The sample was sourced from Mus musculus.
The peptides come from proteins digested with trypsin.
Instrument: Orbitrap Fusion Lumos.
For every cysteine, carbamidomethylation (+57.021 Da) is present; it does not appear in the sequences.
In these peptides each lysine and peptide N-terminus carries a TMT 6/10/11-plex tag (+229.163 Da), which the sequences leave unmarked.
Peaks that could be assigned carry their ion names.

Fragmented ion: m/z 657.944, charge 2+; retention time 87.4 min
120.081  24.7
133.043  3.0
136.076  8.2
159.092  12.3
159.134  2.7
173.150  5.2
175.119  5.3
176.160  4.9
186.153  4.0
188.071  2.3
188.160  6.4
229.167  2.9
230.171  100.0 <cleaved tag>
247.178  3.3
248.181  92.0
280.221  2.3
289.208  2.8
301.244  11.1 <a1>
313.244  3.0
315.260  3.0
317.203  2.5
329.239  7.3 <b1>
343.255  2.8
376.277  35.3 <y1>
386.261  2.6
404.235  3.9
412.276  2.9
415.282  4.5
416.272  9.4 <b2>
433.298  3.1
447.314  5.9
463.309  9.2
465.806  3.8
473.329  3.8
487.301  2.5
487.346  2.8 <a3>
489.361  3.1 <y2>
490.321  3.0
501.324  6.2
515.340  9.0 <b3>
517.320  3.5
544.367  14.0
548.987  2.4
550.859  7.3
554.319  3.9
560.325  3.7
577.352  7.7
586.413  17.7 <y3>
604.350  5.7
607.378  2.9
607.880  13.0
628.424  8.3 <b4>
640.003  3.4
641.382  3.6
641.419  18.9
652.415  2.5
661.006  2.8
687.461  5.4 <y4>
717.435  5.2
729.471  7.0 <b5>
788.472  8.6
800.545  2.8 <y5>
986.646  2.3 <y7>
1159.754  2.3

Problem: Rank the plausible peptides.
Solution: VSVLTPLK
Estimated probability: 0.99

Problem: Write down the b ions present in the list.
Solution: b1, b2, b3, b4 and b5.

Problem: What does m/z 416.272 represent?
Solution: m/z 416.272: b2, the first 2 residues (VS), charge 1+.

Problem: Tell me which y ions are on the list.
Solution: y1, y2, y3, y4, y5 and y7.

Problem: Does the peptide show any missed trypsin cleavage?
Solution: There are none.